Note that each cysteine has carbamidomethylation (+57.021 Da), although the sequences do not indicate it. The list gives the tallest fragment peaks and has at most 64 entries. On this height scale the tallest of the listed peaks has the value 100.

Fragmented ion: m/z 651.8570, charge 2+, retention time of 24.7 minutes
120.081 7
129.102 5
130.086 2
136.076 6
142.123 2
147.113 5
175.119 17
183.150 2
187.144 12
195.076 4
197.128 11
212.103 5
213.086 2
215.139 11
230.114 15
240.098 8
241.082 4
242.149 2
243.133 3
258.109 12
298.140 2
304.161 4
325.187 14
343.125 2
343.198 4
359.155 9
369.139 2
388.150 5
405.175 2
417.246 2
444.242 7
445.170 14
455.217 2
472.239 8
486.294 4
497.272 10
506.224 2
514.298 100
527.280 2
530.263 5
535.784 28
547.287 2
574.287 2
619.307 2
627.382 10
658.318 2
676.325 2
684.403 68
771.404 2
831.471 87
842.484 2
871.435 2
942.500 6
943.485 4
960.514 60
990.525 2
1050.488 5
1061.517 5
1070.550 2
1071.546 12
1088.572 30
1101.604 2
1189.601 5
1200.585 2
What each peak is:
175.119: y1
304.161: y2
417.246: y3
514.298: y4
627.382: y5
684.403: y6
831.471: y7
960.514: y8
1088.572: y9
215.139: b2
343.198: b3
472.239: b4
619.307: b5
676.325: b6
497.272: y4-NH3
942.500: y8-H2O
943.485: y8-NH3
1071.546: y9-NH3
535.784: y9-H2O++
197.128: b2-H2O
325.187: b3-H2O
455.217: b4-NH3
658.318: b6-H2O
771.404: b7-H2O
187.144: a2
444.242: a4
212.103: int(TQ-H2O)
230.114: int(TQ)
240.098: int(QE-H2O)
243.133: int(IE)
258.109: int(QE)
359.155: int(TQE)
405.175: int(QEF)
506.224: int(TQEF)
120.081: immonium F
Top hit: LTQEFGIPIER
Match probability: 0.99
Close rivals: n/a
Chemical formula: C59H95N15O18; Monoisotopic mass: 1301.6980 Da; Precursor error: +1.1 ppm; Share of listed intensity explained: 86%; Bonds covered: 9 of 10; Source protein: Alanine--tRNA ligase, cytoplasmic (AARS1, P49588); Species: Homo sapiens; Precursor neutral mass: 1301.699 Da; Order taken from the database: L1-T2

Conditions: Organism of origin: Homo sapiens. Sample conditions: run type: fraction series; strain: HEK293; material: cells; fraction: 09. Fragmentation type: HCD.